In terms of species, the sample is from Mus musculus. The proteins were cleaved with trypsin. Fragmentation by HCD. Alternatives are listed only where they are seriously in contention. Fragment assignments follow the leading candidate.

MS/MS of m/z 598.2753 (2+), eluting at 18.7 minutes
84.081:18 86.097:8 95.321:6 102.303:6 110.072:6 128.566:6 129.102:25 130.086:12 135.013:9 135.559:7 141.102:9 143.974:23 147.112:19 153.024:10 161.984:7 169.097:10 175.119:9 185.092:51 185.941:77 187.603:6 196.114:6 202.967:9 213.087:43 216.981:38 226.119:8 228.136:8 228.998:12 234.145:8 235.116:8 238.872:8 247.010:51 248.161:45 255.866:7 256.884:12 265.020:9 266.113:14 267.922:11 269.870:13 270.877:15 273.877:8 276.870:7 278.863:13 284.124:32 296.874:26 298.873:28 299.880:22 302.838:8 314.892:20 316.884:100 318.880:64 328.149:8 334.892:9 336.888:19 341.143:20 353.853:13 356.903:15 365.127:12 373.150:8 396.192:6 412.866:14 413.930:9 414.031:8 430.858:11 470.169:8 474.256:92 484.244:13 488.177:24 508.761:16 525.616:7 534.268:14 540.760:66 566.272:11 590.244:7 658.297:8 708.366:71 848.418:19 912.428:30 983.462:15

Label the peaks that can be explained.
147.11 is y1, 248.16 is y2, 474.26 is y4, 708.37 is y6, 912.43 is y8, 983.46 is y9, 540.76 is y10^2, 213.09 is b2, 284.12 is b3, 341.14 is b4, 488.18 is b5, 129.10 is y1-18, 130.09 is y1-17, 508.76 is y10-64^2, 266.11 is b3-18, 470.17 is b5-18, 658.30 is b7-64, 185.09 is a2, 566.27 is prec-64^2, 226.12 is internal PAG, 328.15 is internal PET, 84.08 is imm. K-17, 110.07 is imm. H

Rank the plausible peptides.
DPAGM(+15.99)PHPETK (confident, 99%)

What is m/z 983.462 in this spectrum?
m/z 983.462 corresponds to y9, i.e. the last 9 residues (AGMPHPETK), charge 1+.

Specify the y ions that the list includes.
y1, y2, y4, y6, y8, y9 and y10.

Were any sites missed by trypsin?
Missed sites: 0.

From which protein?
Bifunctional 3'-phosphoadenosine 5'-phosphosulfate synthase 2 (Papss2, O88428), residues 519 to 529; the same sequence is also encoded elsewhere (other genes: 1).